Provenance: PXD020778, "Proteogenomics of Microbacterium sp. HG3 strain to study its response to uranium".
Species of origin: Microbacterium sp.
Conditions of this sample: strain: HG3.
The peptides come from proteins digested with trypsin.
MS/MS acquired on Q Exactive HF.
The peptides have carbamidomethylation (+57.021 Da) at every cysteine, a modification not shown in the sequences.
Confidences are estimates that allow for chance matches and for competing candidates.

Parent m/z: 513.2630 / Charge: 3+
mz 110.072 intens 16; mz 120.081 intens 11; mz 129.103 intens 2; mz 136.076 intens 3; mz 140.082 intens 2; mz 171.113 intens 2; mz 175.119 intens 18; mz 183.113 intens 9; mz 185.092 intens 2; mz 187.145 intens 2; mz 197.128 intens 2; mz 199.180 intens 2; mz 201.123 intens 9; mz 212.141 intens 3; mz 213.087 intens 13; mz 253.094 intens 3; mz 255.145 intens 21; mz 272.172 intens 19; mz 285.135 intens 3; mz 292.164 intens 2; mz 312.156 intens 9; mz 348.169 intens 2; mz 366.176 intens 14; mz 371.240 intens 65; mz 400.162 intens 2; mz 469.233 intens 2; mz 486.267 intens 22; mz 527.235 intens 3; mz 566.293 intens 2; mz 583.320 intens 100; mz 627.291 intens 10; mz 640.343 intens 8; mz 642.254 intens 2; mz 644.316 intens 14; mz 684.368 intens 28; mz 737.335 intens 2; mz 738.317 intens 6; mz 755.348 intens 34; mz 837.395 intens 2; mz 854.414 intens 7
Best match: LDHFNQVTPDVPR - 99%
Mods: none
Molecular formula: C68H104N20O21
Theoretical neutral mass: 1536.7685 Da
Precursor mass error: -0.9 ppm
Bonds covered: 9 of 12
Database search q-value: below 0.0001
From protein: 3,4-dihydroxyphenylacetate 2,3-dioxygenase (hpaD, A0ACD4B909)
Position in protein: 176-188
Measured neutral mass: 1536.767 Da
Matched peaks: 110.072 H immonium | 120.081 F immonium | 175.119 y1 | 185.092 int(PD-CO) | 197.128 int(VP) | 201.123 a2 | 213.087 int(PD) | 253.094 int(DH) | 255.145 y2-NH3 | 272.172 y2 | 285.135 int(HF) | 292.164 y5 2+ | 312.156 int(PDV) | 348.169 b3-H2O | 366.176 b3 | 371.240 y3 | 400.162 int(DHF) | 486.267 y4 | 527.235 int(HFNQ) | 566.293 y5-NH3 | 583.320 y5 | 627.291 b5 | 684.368 y6 | 737.335 b6-H2O | 738.317 b6-NH3 | 755.348 b6 | 837.395 b7-NH3 | 854.414 b7